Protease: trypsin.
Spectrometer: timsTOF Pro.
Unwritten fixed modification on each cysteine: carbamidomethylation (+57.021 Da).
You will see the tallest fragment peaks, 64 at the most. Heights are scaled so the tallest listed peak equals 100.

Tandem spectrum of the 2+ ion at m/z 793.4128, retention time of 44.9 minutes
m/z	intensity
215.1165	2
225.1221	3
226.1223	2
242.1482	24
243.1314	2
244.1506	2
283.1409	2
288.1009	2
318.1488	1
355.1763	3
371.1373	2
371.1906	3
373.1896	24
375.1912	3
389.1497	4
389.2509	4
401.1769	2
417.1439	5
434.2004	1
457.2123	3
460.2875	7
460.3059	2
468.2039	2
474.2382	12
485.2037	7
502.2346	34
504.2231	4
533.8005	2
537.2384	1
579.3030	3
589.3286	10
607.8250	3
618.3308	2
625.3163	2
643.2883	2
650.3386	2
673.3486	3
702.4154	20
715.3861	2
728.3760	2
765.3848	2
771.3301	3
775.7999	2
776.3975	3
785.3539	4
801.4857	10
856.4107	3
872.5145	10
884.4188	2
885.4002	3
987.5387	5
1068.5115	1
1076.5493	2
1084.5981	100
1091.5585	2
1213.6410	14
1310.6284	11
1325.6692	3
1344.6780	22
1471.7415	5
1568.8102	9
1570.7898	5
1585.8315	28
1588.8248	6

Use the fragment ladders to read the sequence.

Precursor m/z 793.4128 at 2+ works out to 1584.811 Da neutral mass.

y-ion series, C-terminus onward, starting at 19.018 (water plus a proton):
y 389.2509: +370.2331 = an open gap
y 460.2875: +71.0366 = A
y 589.3286: +129.0411 = E
y 702.4154: +113.0868 = L/I
y 801.4857: +99.0703 = V
y 872.5145: +71.0288 = A
y 987.5387: +115.0242 = D
y 1084.5981: +97.0594 = P
y 1213.6410: +129.0429 = E
y 1344.6780: +131.0370 = M
Final y -> MH+: 241.14 = possibly L/I + Q

b series read N-terminus first; origin at a proton (1.007):
b2 242.1482: +241.1409 = possibly L/I + Q
b3 373.1896: +131.0414 = M
b4 502.2346: +129.0450 = E
b 785.3539: +283.1193 = possibly P + W
b 884.4188: +99.0649 = V

What the steps support is <241.1409>MEPDAVLEA<370.2331>; they leave the rest open. L stands for leucine or isoleucine, which have the same mass.

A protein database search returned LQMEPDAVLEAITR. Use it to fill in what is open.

241.1409 = LQ (calculated 241.143)
370.2331 = ITR (calculated 370.233)
The peptide's calculated mass is 1584.818 Da.

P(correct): 0.99
Fragment assignments:
| m/z | ion |
|---|---|
| 225.1221 | b2-NH3+ |
| 242.1482 | b2+ |
| 243.1314 | internal LE |
| 355.1763 | b3-H2O+ |
| 371.1373 | internal QME-H2O |
| 373.1896 | b3+ |
| 389.1497 | internal QME |
| 389.2509 | y3+ |
| 460.2875 | y4+ |
| 474.2382 | a4+ |
| 485.2037 | b4-NH3+ |
| 502.2346 | b4+ |
| 533.8005 | y10-H2O++ |
| 589.3286 | y5+ |
| 625.3163 | internal PDAVLE |
| 702.4154 | y6+ |
| 785.3539 | b7+ |
| 801.4857 | y7+ |
| 872.5145 | y8+ |
| 884.4188 | b8+ |
| 987.5387 | y9+ |
| 1084.5981 | y10+ |
| 1213.6410 | y11+ |
| 1344.6780 | y12+ |
| 1585.8315 | parent+ |